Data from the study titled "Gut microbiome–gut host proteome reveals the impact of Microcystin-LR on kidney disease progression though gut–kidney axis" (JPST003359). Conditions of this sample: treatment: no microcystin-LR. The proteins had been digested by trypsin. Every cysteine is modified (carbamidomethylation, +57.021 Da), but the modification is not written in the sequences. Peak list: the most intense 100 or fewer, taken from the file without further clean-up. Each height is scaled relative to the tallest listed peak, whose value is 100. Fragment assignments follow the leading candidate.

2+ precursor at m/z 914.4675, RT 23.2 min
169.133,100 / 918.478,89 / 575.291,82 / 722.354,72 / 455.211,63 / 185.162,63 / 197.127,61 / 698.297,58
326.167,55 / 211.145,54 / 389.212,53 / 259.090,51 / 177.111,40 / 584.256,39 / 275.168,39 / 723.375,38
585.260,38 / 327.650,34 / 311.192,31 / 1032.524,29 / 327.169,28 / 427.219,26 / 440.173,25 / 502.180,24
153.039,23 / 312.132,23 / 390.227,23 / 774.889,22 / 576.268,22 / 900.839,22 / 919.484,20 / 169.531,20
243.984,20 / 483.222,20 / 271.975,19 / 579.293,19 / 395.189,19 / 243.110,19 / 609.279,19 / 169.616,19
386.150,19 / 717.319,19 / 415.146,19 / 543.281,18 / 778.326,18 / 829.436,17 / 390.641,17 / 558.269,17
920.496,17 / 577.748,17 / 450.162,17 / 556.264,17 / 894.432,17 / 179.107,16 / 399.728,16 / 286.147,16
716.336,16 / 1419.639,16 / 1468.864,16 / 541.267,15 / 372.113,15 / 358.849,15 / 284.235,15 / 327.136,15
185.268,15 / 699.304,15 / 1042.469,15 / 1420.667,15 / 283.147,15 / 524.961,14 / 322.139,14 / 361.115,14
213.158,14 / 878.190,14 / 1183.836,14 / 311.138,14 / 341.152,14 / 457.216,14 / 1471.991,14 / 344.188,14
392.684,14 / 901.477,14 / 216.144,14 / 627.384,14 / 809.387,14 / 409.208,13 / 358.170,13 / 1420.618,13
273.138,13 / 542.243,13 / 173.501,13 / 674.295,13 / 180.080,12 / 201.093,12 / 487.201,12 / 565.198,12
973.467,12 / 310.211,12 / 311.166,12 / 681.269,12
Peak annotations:
185.162  a2
213.158  b2
275.168  y2
310.211  b3
311.166  NPV internal
326.167  PVE internal
327.169  PVE internal isotope
389.212  y3
455.211  PVEE internal
487.201  VEEE internal
502.180  EEEN internal
558.269  y4-NH3
575.291  y4
584.256  PVEEE internal
698.297  PVEEEN internal
699.304  PVEEEN internal isotope
722.354  y5
918.478  y7
919.484  y7 isotope
920.496  y7 2nd isotope
1032.524  y8
1419.639  y11
Top candidate: VIPVEEENPVFWNQK
Reliability: 0.99
Theoretical neutral mass: 1826.9203 Da
Error: +0.1 ppm
Bonds covered: 9 of 14
Termini: one end was not made by the enzyme
Residues whose order the peaks leave open: V1-I2, P9-V10, Q14-K15